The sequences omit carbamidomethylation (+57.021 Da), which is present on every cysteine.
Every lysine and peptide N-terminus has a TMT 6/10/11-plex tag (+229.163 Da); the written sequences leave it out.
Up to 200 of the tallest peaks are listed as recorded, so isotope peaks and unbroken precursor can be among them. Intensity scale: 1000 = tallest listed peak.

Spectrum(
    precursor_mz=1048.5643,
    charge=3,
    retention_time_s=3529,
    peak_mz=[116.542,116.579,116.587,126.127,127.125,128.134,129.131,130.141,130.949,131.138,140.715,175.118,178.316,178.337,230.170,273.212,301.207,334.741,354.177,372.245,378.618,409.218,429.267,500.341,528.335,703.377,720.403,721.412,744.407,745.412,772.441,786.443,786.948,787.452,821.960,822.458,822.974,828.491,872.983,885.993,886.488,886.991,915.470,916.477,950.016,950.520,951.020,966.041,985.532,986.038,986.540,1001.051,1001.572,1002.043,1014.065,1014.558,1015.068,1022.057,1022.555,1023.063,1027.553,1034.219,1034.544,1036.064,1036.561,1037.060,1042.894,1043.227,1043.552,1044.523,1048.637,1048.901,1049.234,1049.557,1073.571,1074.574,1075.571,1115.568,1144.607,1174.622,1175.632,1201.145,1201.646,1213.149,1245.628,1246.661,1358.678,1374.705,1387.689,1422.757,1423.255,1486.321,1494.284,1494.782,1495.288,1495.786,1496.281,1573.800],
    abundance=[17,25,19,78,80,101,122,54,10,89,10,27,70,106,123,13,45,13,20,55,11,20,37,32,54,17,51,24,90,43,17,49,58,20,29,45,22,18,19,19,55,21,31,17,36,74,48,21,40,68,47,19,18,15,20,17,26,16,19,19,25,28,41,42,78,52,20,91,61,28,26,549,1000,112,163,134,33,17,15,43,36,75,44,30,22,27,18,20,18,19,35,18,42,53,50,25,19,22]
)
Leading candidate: AAGVTDGNEVAKAQQATPGGAAPTIFSR
Assignment confidence: 0.99
PTMs: only the fixed ones
Formula: C130[13C]8H225N37[15N]2O44
Calculated mass: 3142.6777 Da
Intensity explained: 44%
Cleavages seen: 17 of 27
From protein: Adenosine 5'-monophosphoramidase HINT2 (HINT2, Q9BX68)
Protein positions: 31-58
Organism: Homo sapiens
Neutral mass: 3142.671 Da
Ions assigned: 126.127 tag reporter, 127.125 tag reporter, 128.134 tag reporter, 129.131 tag reporter, 130.141 tag reporter, 131.138 tag reporter, 175.118 y1, 230.170 cleaved tag, 273.212 a1, 301.207 b1, 354.177 internal PGGAA, 372.245 b2, 409.218 y3, 429.267 b3, 500.341 a4, 528.335 b4, 703.377 y6-NH3, 720.403 y6, 721.412 y6 M+1, 744.407 b6, 745.412 b6 M+1, 786.443 b12++, 786.948 b12++ M+1, 787.452 b12++ M+2, 821.960 b13++, 822.458 b13++ M+1, 885.993 b14++, 915.470 b8, 916.477 b8 M+1, 950.016 b15++, 950.520 b15++ M+1, 951.020 b15++ M+2, 985.532 b16++, 986.038 b16++ M+1, 986.540 b16++ M+2, 1001.051 y18++, 1027.553 b17-NH3++, 1036.064 b17++, 1036.561 b17++ M+1, 1037.060 b17++ M+2, 1042.894 p-NH3+++, 1044.523 b9, 1073.571 y11, 1074.574 y11 M+1, 1075.571 y11 M+2, 1174.622 y12, 1175.632 y12 M+1

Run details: Species sampled: Homo sapiens. Recorded for this sample: material: cultured cells. Proteolysis was carried out with trypsin. Mass spectrometer Orbitrap Fusion Lumos, fragmentation HCD.